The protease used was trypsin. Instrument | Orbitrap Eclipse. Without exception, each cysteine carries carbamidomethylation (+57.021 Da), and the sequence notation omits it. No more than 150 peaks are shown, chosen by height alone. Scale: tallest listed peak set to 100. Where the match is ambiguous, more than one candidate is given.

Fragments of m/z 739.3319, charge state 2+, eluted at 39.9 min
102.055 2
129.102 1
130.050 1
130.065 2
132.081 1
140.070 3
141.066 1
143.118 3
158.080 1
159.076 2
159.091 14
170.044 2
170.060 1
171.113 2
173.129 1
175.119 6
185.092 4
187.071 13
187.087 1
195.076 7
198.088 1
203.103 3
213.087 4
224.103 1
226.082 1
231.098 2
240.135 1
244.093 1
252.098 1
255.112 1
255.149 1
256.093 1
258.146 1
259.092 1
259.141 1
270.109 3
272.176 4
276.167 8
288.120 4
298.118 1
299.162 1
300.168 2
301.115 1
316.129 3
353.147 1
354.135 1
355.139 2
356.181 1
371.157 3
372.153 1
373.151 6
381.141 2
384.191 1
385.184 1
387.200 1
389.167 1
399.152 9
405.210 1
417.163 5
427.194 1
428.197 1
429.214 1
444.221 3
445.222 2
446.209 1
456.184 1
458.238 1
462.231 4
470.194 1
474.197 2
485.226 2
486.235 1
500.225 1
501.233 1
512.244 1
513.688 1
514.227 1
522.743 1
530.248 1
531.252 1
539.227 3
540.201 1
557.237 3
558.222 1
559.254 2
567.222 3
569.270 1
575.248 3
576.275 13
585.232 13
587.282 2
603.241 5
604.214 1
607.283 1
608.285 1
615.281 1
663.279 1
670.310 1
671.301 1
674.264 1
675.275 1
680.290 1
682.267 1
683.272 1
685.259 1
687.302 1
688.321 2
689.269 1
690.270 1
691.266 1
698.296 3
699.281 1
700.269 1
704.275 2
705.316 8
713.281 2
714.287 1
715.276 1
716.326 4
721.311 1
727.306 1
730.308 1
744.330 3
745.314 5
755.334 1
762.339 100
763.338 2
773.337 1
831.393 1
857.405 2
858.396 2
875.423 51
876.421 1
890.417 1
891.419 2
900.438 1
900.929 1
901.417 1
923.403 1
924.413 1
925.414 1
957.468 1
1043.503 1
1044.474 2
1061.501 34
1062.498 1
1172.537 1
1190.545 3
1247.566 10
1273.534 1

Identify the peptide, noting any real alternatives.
{"ETGEWLGENGETR": "99%"}

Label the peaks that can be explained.
175.119 y1 +R | 276.167 y2 +T | 405.210 y3 +E | 462.231 y4 +G | 576.275 y5 +N | 705.316 y6 +E | 762.339 y7 +G | 875.423 y8 +L | 1061.501 y9 +W | 531.252 y9(2+) | 1190.545 y10 +E | 1247.566 y11 +G | 231.098 b2 +ET | 288.120 b3 +G | 417.163 b4 +E | 603.241 b5 +W | 716.326 b6 +L | 259.141 y2-NH3 | 387.200 y3-H2O | 444.221 y4-H2O | 687.302 y6-H2O | 744.330 y7-H2O | 745.314 y7-NH3 | 857.405 y8-H2O | 858.396 y8-NH3 | 429.214 y8-H2O(2+) | 1044.474 y9-NH3 | 522.743 y9-NH3(2+) | 1172.537 y10-H2O | 615.281 y11-H2O(2+) | 213.087 b2-H2O | 270.109 b3-H2O | 399.152 b4-H2O | 585.232 b5-H2O | 755.334 b7-H2O | 102.055 a1 | 203.103 a2 | 389.167 a4 | 575.248 a5 | 141.066 TG-H2O internal | 143.118 LG-CO internal | 159.076 TG internal | 171.113 LG internal | 187.071 GE internal | 226.082 EN-H2O internal | 244.093 EN internal | 272.176 WL-CO internal | 298.118 EW-H2O internal | 300.168 WL internal | 301.115 GEN internal | 316.129 EW internal | 355.139 GEW-H2O internal | 373.151 GEW internal | 474.197 TGEW internal | 486.235 GEWL internal | 159.091 W immonium | 445.222 y4-H2O+i | 763.338 y7+i | 876.421 y8+i | 1062.498 y9+i

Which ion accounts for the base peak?
The m/z 762.339 peak is y7, meaning the last 7 residues (GENGETR), charge 1+.

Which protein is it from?
NAD(P)H dehydrogenase subunit CRR3, chloroplastic (KIW84_061244, A0A9D4W570, Pisum sativum), residues 145 to 157.